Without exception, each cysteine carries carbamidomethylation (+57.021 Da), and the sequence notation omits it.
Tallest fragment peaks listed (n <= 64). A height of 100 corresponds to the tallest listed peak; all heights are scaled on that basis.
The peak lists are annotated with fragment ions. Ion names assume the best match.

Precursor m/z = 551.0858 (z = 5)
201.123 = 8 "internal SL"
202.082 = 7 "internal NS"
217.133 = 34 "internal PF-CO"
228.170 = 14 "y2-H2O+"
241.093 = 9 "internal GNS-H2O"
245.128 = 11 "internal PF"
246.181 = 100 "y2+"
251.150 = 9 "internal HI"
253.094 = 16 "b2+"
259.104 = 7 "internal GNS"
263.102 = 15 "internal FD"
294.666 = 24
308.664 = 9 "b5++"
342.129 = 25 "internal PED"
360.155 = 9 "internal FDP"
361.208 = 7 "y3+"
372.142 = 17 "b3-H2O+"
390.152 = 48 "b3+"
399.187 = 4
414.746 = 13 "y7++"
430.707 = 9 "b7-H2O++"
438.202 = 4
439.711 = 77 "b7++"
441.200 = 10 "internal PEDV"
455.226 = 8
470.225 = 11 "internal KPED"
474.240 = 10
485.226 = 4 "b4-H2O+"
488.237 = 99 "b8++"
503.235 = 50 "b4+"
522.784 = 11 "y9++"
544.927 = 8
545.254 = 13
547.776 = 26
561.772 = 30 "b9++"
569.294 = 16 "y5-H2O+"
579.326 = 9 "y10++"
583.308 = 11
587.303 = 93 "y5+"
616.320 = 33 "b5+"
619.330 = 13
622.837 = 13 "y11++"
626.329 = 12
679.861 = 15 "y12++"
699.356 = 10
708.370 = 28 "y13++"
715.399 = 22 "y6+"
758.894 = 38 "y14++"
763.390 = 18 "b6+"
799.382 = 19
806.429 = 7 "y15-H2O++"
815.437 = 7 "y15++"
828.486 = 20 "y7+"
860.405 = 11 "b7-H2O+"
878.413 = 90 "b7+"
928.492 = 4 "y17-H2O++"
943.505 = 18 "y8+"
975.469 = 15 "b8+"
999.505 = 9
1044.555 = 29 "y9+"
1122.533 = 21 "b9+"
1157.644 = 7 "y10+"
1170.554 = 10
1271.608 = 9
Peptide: DHHIIFDPFLTGNSLTDIKPEDVK [0.99]
Chemical formula: C125H191N31O39; Theoretical neutral mass: 2750.3915 Da; Bonds covered: 20 of 23; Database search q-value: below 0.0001; Neutral mass: 2750.393 Da; Residues the ladder does not order: D1-H2, P20-E21, V23-K24

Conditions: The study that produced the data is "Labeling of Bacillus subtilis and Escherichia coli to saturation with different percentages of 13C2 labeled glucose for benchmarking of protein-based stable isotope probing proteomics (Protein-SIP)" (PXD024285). The study's record names Escherichia coli and Bacillus subtilis subsp. subtilis 6051-HGW. Sample conditions: strain: ATCC 6051; material: cells; medium: Bacillus minimal medium with glucose; treatment: glucose-2-13C labeling; dose: 0% 13C2 glucose (natural abundance). Protein cleavage by trypsin. MS2 spectra: HCD, acquired on Q Exactive Plus.